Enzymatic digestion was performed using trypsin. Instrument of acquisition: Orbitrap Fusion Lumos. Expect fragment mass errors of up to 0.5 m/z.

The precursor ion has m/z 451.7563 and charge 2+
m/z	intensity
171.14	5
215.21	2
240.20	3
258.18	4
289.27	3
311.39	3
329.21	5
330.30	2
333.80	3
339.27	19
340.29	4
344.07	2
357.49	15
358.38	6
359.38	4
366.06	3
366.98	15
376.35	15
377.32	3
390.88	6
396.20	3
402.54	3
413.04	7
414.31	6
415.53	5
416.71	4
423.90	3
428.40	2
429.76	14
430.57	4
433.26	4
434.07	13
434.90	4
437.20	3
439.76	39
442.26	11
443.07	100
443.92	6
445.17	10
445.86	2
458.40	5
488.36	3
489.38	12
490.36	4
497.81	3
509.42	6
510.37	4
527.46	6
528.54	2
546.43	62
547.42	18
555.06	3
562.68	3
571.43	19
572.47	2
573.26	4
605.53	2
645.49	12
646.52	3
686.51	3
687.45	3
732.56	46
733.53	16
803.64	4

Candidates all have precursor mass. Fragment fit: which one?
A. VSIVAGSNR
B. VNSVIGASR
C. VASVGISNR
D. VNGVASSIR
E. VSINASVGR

The peptide is VASVGISNR (C). How many b and y ions does each candidate match? 7 for A, 2 for B, 14 for C, 3 for D and 6 for E.

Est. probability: 0.99
Identified fragments: 289.27 is y2, 376.35 is y3, 489.38 is y4, 546.43 is y5, 645.49 is y6, 732.56 is y7, 366.98 is y7++, 803.64 is y8, 171.14 is b2, 258.18 is b3, 414.31 is b5, 527.46 is b6, 240.20 is b3-H2O, 339.27 is b4-H2O, 509.42 is b6-H2O, 443.07 is precursor-H2O++, 377.32 is y3 isotope, 490.36 is y4 isotope, 528.54 is b6 isotope, 547.42 is y5 isotope, 646.52 is y6 isotope, 733.53 is y7 isotope